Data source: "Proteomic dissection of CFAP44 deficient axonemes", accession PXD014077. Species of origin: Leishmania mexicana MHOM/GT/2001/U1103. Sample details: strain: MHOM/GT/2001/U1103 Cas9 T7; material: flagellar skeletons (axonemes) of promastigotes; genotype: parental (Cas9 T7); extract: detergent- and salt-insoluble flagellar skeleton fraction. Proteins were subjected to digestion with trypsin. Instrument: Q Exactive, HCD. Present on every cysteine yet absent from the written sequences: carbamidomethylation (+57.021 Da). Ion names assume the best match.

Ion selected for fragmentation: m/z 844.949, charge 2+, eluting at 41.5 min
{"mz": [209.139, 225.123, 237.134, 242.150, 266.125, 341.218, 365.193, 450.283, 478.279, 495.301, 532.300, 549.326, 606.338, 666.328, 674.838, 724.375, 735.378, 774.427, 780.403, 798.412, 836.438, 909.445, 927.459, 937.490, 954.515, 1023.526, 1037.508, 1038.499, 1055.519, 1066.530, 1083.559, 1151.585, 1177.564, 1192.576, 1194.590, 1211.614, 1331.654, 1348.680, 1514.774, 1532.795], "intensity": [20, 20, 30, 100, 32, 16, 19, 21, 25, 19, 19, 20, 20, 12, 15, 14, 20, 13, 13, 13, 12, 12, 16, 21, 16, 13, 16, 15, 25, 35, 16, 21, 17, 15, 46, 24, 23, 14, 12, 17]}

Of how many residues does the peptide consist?
Length: 13 residues.

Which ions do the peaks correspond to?
209.139 (int(VH-CO)); 225.123 (b2-NH3); 237.134 (int(VH)); 242.150 (b2); 266.125 (int(HQ)); 341.218 (b3); 365.193 (int(QVH)); 450.283 (a4); 478.279 (b4); 532.300 (y4-NH3); 549.326 (y4); 606.338 (b5); 666.328 (y10-NH3++); 674.838 (y10++); 724.375 (y11++); 735.378 (b6); 774.427 (y6-NH3); 836.438 (prec-NH3++); 937.490 (y7-NH3); 954.515 (y7); 1066.530 (y8-NH3); 1083.559 (y8); 1211.614 (b10); 1331.654 (y10-NH3); 1348.680 (y10); 1514.774 (b12)

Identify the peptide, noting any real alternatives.
LQVHQEYLEAFRR, probability 99%

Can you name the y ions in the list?
y4, y7, y8, y10 and y11.

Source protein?
Paraflagellar rod protein 2C (LMXM_16_1430, E9AQV6), residues 505 to 517.